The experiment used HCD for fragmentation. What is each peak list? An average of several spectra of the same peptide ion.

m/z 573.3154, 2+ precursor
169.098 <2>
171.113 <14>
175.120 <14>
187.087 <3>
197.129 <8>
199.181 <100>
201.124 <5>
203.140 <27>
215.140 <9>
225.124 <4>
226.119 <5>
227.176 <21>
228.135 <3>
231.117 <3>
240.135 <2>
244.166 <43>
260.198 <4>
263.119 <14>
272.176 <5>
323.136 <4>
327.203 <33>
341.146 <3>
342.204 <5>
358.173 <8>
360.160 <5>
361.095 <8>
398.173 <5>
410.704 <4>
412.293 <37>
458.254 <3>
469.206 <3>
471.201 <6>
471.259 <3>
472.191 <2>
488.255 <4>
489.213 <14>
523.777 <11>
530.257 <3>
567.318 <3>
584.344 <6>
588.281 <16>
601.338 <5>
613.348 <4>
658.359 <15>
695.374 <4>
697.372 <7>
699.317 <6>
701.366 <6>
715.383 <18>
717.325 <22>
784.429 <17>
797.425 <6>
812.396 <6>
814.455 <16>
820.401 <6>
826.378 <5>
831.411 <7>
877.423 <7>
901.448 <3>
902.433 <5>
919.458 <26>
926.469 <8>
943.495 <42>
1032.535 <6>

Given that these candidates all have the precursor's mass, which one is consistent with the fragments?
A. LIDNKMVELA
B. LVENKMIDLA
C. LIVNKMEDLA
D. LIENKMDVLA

A: LIDNKMVELA. In terms of matched b and y ions, the counts are 9 for A, 6 for B, 7 for C and 5 for D.

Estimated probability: 99%
Ion assignments:
- 199.181: a2
- 203.140: y2
- 227.176: b2
- 231.117: internal MV
- 342.204: b3
- 358.173: internal DNK
- 360.160: internal MVE
- 471.259: internal IDNK
- 488.255: internal KMVE
- 489.213: internal DNKM
- 567.318: b5-NH3
- 584.344: b5
- 697.372: b6-H2O
- 715.383: b6
- 797.425: b7-NH3
- 814.455: b7
- 901.448: y8-H2O
- 902.433: y8-NH3
- 919.458: y8
- 926.469: b8-NH3
- 943.495: b8
- 1032.535: y9